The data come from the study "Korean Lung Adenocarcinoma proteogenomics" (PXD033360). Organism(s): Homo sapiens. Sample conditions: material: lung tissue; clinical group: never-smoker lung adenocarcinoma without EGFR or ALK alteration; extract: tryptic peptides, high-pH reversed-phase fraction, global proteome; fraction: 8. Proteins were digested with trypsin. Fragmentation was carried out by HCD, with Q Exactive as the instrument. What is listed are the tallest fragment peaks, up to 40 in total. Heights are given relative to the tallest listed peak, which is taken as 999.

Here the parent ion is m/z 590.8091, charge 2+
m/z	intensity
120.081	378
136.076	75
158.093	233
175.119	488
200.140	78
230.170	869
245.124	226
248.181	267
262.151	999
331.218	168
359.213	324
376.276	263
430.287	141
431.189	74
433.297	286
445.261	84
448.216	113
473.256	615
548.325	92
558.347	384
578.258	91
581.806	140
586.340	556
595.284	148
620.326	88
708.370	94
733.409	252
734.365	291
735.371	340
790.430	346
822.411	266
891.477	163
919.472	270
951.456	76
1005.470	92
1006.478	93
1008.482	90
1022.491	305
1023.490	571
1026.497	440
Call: [TMT6plex]-ENIFGESR
Chance of being right: 99%
Formula: C48[13C]4H82N13[15N]O17; From protein: Protein kinase C delta type (PRKCD, Q05655); Position in protein: 497-504; Protein's organism: Homo sapiens; Measured neutral mass: 1179.604 Da; Residues the ladder does not order: none
Assignments: 175.119 [y1]; 262.151 [y2]; 448.216 [y4]; 595.284 [y5]; 708.370 [y6]; 822.411 [y7]; 359.213 [b1]; 473.256 [b2]; 586.340 [b3]; 733.409 [b4]; 790.430 [b5]; 919.472 [b6]; 158.093 [y1-NH3]; 245.124 [y2-NH3]; 431.189 [y4-NH3]; 578.258 [y5-NH3]; 331.218 [a1]; 445.261 [a2]; 558.347 [a3]; 891.477 [a6]; 581.806 [parent-H2O++]; 120.081 [imm(F)]; 230.170 [tag ion]